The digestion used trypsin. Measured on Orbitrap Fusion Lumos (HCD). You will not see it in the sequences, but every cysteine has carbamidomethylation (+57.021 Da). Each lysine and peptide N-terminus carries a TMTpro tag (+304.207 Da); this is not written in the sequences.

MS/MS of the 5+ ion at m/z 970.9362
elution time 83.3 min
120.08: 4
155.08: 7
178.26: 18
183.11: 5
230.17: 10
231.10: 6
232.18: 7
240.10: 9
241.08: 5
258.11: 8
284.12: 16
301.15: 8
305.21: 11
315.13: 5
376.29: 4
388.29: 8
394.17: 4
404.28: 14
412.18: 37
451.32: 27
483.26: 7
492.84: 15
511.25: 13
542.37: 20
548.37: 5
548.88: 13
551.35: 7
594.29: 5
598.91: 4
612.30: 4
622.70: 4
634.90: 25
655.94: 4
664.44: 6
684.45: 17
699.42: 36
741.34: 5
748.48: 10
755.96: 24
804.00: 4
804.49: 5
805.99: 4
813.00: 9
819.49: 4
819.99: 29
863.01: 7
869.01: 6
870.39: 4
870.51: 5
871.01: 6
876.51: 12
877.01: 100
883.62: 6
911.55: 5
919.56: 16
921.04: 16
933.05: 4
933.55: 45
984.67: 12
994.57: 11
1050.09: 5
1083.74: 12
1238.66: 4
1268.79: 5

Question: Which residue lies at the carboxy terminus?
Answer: K, that is, lysine.

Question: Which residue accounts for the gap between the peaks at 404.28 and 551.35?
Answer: The observed gap, 147.07, agrees with the residue mass of phenylalanine (F), 147.07.

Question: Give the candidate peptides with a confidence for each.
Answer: VFLKGDELQNIPGEQVTEEQFTDEQGNIVTKK - secure

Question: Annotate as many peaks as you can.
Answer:
120.08 F immonium
155.08 internal PG
231.10 internal TE
240.10 internal EQ-H2O
258.11 internal EQ
284.12 internal PGE
305.21 tag ion
315.13 internal GEQ
376.29 a1
404.28 b1
412.18 internal PGEQ
451.32 y1
492.84 y3^2
511.25 internal PGEQV
542.37 y4^2
548.88 b4^2
551.35 b2
598.91 y5^2
612.30 internal PGEQVT
634.90 b6^2
655.94 y6^2
664.44 b3
684.45 y7^2
699.42 b7^2
748.48 y8^2
755.96 b8^2
804.00 y9-H2O^2
804.49 y9-H2O^2 13C
813.00 y9^2
819.99 b9^2
870.51 y10^2
871.01 y10^2 13C
877.01 b10^2
883.62 y2
921.04 y11^2
933.55 b11^2
984.67 y3
994.57 y12^2
1050.09 y13-NH3^2
1083.74 y4
1268.79 b6